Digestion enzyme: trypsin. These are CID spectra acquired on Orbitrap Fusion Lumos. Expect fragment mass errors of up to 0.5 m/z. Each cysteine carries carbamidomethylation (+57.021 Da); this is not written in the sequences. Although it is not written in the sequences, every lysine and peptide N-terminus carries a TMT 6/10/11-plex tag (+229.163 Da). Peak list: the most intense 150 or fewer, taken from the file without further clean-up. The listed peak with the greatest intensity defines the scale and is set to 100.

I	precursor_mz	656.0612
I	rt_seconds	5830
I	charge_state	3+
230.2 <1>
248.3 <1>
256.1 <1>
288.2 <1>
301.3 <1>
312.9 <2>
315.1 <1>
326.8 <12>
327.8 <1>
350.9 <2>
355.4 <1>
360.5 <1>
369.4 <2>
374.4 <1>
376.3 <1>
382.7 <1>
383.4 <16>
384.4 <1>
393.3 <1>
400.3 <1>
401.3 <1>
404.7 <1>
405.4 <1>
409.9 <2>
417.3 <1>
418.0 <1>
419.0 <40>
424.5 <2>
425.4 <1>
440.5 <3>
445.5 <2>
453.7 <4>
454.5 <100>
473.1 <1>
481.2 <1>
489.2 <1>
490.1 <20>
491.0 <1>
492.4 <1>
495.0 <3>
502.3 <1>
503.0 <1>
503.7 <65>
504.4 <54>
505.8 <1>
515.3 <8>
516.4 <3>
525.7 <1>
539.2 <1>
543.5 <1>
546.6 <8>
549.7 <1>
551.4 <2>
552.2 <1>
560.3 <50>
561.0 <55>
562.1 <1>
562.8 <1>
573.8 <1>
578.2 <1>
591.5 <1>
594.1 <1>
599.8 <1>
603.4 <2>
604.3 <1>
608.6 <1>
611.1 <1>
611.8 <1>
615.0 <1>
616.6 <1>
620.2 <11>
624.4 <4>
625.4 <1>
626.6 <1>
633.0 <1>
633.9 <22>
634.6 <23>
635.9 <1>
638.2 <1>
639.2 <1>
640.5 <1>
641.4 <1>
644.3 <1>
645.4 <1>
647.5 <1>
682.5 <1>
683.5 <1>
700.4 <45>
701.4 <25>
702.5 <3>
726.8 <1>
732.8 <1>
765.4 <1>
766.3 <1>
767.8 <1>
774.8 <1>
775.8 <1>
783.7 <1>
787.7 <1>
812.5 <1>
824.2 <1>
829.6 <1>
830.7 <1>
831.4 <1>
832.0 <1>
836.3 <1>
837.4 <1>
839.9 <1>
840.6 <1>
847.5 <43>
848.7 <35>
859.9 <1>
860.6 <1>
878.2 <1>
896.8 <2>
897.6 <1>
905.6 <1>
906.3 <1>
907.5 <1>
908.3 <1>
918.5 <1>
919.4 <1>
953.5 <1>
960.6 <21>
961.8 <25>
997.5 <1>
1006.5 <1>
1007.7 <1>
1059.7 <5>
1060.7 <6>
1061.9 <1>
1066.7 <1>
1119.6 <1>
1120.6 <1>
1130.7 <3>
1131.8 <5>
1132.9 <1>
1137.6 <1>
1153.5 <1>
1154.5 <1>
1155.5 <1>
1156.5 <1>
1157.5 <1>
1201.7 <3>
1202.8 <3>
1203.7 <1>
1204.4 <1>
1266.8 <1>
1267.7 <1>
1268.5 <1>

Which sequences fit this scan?
AVDHLAAVLFPTTLIR (99%)

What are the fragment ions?
454.5 -> b7++, 503.7 -> b8++, 560.3 -> b9++, 700.4 -> y6, 847.5 -> y7, 419.0 -> b6++, 701.4 -> y6 M+1, 633.9 -> b10++, 960.6 -> y8, 383.4 -> b5++, 326.8 -> b4++, 515.3 -> b3, 1059.7 -> y9, 624.4 -> a4, 1130.7 -> y10, 495.0 -> b8-H2O++, 516.4 -> b3 M+1, 1201.7 -> y11, 350.9 -> y6++, 424.5 -> y7++

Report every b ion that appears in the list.
b3, b4, b5, b6, b7, b8, b9 and b10.

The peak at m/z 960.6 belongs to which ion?
The peak at m/z 960.6 comes from y8, that is, the last 8 residues (LFPTTLIR), charge 1+.

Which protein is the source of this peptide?
Protein LEG1 homolog (LEG1, Q6P5S2), residues 243 to 258.